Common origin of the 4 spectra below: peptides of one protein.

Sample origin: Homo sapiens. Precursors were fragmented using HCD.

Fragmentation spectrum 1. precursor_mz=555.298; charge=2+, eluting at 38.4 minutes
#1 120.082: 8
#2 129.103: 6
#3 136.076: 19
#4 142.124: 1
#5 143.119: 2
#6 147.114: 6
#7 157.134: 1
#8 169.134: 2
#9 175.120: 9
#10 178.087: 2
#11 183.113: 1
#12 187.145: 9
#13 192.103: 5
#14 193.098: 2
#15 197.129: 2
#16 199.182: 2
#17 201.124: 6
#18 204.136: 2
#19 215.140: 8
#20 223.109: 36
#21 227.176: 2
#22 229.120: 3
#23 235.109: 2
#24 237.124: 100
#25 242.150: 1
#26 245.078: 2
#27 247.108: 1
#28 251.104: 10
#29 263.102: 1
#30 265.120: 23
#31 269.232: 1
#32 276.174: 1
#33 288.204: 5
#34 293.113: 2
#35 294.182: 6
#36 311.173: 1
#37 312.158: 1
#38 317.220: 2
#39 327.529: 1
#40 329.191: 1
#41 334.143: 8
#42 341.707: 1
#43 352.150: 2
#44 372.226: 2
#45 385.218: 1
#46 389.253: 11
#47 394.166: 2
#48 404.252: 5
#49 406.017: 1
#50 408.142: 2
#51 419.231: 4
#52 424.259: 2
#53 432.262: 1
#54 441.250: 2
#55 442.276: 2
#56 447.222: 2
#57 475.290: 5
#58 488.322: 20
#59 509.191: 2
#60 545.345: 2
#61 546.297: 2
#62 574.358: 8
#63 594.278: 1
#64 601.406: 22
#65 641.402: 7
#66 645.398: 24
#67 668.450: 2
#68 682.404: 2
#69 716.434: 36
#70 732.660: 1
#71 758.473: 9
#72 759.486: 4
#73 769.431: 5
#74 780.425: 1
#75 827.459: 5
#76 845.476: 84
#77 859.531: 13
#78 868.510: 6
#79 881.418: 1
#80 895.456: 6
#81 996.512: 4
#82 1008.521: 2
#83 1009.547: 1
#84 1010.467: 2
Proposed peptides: {"TYEDIVTLR": 0.99}
What each peak is: {"a2": 237.124, "y7": 845.476, "y6": 716.434, "b2": 265.120, "y5": 601.406, "y4": 488.322, "Y immonium": 136.076, "y3": 389.253, "y1": 175.120, "int TL-CO": 187.145, "int TL": 215.140, "int VT": 201.124, "y7-H2O": 827.459, "y2": 288.204, "int DI": 229.120, "int YE": 293.113, "b4": 509.191, "int ED": 245.078, "y3-NH3": 372.226, "precursor-H2O(2+)": 546.297, "int YED": 408.142, "int TL-H2O": 197.129, "b3": 394.166, "int VT-H2O": 183.113, "b2-H2O": 247.108}

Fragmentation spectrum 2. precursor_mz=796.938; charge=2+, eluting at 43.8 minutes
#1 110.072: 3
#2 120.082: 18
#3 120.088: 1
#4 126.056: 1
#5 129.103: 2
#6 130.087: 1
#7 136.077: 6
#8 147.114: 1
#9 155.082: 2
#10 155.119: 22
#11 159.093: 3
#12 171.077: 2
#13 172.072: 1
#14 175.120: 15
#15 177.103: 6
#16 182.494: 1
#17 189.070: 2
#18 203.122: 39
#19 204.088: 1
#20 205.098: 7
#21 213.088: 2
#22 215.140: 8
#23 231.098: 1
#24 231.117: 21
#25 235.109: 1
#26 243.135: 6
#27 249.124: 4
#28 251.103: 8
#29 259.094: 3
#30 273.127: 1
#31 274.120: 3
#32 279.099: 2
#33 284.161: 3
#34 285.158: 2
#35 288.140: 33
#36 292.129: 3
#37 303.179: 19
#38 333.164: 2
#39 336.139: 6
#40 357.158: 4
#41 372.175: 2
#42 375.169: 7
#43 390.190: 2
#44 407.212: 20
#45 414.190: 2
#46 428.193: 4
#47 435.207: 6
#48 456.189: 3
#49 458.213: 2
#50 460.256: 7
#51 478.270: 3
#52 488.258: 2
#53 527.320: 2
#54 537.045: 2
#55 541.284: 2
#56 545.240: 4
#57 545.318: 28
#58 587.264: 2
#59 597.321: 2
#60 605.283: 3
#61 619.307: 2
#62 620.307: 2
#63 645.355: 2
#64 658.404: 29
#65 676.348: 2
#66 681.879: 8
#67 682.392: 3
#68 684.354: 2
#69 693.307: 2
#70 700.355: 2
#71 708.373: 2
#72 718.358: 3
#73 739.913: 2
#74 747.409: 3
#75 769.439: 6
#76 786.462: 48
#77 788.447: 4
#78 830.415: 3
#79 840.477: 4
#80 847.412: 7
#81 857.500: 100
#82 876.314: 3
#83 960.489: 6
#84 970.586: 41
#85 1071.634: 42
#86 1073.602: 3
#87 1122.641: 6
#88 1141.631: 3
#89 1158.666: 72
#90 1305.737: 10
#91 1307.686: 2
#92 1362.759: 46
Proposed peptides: {"VMGFSTLAQLKQRN": 0.99}
What each peak is: {"y7": 857.500, "y10": 1158.666, "y6": 786.462, "y12": 1362.759, "y9": 1071.634, "y8": 970.586, "a2": 203.122, "b3": 288.140, "y5": 658.404, "y4": 545.318, "b2": 231.117, "a4": 407.212, "F immonium": 120.082, "y11": 1305.737, "int TL": 215.140, "y12(2+)": 681.879, "int GF": 205.098, "b4": 435.207, "y6-NH3": 769.439, "int GF-CO": 177.103, "int MGF": 336.139, "y7-NH3": 840.477, "y10-NH3": 1141.631, "b6-H2O": 605.283, "int GFS": 292.129, "b7-H2O": 718.358, "int GFS-H2O": 274.120, "y13(2+)": 747.409, "int MG": 189.070, "y9-H2O(2+)": 527.320, "int FS": 235.109}

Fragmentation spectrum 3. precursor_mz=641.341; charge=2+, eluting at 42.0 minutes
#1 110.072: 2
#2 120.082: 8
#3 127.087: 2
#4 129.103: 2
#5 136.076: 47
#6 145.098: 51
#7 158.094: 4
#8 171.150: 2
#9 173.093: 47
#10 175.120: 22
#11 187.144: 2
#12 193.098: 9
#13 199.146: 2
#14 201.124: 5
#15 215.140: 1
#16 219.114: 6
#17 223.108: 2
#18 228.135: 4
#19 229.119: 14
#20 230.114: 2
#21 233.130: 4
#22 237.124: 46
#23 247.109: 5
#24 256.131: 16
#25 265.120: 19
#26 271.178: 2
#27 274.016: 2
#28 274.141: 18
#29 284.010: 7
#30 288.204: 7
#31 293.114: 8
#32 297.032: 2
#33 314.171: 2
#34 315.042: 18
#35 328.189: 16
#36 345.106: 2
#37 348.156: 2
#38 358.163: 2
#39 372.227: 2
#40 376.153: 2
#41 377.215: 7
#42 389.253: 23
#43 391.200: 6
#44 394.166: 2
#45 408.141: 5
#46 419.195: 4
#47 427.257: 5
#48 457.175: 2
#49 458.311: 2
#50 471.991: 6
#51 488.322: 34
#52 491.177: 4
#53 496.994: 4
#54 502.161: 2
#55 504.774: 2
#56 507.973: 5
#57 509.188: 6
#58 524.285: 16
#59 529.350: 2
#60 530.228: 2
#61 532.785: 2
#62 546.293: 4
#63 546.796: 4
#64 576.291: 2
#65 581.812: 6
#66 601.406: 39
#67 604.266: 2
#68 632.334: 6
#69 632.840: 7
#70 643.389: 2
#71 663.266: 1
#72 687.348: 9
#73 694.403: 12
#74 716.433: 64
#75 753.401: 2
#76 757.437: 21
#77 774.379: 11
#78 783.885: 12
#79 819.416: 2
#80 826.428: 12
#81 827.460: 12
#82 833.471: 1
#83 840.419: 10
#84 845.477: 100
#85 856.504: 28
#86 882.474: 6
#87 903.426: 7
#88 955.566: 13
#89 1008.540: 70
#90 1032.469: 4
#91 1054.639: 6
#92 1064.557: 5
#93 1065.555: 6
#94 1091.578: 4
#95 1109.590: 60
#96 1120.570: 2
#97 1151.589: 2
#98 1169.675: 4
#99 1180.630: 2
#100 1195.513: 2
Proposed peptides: {"TATYEDIVTLR": 0.99}
What each peak is: {"y7": 845.477, "y8": 1008.540, "y6": 716.433, "y9": 1109.590, "a2": 145.098, "b2": 173.093, "Y immonium": 136.076, "int TY-CO": 237.124, "y5": 601.406, "y4": 488.322, "y3": 389.253, "y1": 175.120, "int TY": 265.120, "b3": 274.141, "b3-H2O": 256.131, "int DIV": 328.189, "int DI": 229.119, "y7-H2O": 827.460, "int YE": 293.114, "precursor-H2O(2+)+i": 632.840, "y2": 288.204, "precursor-H2O(2+)": 632.334, "int TYED": 509.188, "y10-H2O(2+)": 581.812, "int YED": 408.141, "int TY-H2O": 247.109, "int VT": 201.124, "y9-H2O(2+)+i": 546.796, "b4-H2O": 419.195, "y9-H2O(2+)": 546.293, "y9-H2O": 1091.578, "y1-NH3": 158.094, "int TYE": 394.166, "int EDI": 358.163, "int TYE-H2O": 376.153, "y3-NH3": 372.227, "int TL-CO": 187.144, "y2-NH3": 271.178, "y8(2+)": 504.774, "y10": 1180.630, "int TL": 215.140, "b6-H2O": 663.266}

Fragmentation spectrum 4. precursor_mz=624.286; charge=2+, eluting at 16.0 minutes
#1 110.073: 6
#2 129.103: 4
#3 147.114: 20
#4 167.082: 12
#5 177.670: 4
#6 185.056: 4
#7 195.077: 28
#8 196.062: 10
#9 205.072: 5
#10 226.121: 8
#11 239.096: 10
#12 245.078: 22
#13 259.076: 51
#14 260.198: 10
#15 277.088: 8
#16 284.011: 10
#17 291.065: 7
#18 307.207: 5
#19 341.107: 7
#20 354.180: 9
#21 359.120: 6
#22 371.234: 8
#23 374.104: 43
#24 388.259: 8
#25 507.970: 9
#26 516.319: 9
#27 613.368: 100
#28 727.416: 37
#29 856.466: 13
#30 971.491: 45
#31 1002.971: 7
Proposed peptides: {"EM[Oxidation]DENPQQLK": 0.99}
What each peak is: {"y5": 613.368, "b2-H2O": 259.076, "y8": 971.491, "b3-H2O": 374.104, "y6": 727.416, "int DE": 245.078, "y1": 147.114, "y7": 856.466, "y2": 260.198, "int PQQ": 354.180, "y4": 516.319, "int PQ": 226.121, "y3-NH3": 371.234, "b2": 277.088, "y3": 388.259, "int DEN": 359.120, "y1-H2O": 129.103}

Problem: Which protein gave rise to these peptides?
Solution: B-cell antigen receptor complex-associated protein beta chain (CD79B, P40259).

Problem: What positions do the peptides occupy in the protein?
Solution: EMDENPQQLK (81-90), VMGFSTLAQLKQRN (142-155), TATYEDIVTLR (204-214), TYEDIVTLR (206-214).

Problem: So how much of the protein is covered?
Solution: Sequence coverage: 35/229 residues, 15%.